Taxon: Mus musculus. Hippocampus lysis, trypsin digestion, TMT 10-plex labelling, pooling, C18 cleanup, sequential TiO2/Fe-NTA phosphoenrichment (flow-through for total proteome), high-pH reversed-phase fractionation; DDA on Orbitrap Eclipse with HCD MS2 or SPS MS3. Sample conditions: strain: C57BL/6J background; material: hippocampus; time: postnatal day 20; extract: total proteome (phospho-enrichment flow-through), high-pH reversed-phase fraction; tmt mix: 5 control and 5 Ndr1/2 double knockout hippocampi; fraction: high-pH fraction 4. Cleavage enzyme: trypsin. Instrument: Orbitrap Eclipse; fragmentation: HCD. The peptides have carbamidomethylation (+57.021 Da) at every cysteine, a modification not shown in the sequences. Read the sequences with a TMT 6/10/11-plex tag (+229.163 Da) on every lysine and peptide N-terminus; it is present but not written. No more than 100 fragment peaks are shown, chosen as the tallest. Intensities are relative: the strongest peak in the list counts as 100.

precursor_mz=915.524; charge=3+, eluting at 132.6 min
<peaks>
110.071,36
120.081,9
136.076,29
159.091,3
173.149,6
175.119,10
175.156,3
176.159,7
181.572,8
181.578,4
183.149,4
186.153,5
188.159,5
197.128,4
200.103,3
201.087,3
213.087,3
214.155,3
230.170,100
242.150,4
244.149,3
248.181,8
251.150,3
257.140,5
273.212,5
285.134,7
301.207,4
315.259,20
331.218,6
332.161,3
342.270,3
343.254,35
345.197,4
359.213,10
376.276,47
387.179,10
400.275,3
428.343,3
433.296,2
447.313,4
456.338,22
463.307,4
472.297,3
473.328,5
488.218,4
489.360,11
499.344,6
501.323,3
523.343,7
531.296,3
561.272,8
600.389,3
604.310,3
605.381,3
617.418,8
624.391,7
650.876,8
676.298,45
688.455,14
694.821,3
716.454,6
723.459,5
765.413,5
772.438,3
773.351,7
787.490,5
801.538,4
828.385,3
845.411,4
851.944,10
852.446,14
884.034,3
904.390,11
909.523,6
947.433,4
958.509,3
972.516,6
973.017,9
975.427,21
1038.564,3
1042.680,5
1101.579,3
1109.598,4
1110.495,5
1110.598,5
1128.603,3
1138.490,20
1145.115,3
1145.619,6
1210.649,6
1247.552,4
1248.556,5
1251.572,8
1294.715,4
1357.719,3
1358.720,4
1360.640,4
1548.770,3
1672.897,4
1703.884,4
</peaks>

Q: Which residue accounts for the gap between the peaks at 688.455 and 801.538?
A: The peaks are 113.083 apart, matching leucine or isoleucine (L/I) with residue mass 113.084.

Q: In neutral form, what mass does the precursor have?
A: M = (m/z − 1.00728) × 3 = 2743.550 Da.

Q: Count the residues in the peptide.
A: A total of 20 residues.

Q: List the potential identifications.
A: LLPYAERLDAESDLQLAQIK
Estimated confidence: near certain

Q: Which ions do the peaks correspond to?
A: Imm-Y 136.076, cleaved tag 230.170, a1+ 315.259, PYA internal 332.161, b1+ 343.254, y1+ 376.276, a2+ 428.343, b2+ 456.338, y2+ 489.360, y3-NH3+ 600.389, y3+ 617.418, b9++ 650.876, y4+ 688.455, b4+ 716.454, b5+ 787.490, y5+ 801.538, b13++ 851.944, b13++ 13C 852.446, precursor-H2O+++ 909.523, b15++ 972.516, b15++ 13C 973.017, y7+ 1042.680, b18++ 1128.603, y18++ 1145.115, y18++ 13C 1145.619
Likely co-fragmented peptide: ESDDPMAYIHFTAEGEVTFK/3 at m/z 915.79, with y2+ 523.343, b3+ 561.272, y3+ 624.391, b4+ 676.298, y4+ 723.459, b5+ 773.351, b6+ 904.390, b7+ 975.427, y7+ 1038.564, y8+ 1109.598, b8+ 1138.490, y9+ 1210.649, b9+ 1251.572, y10+ 1357.719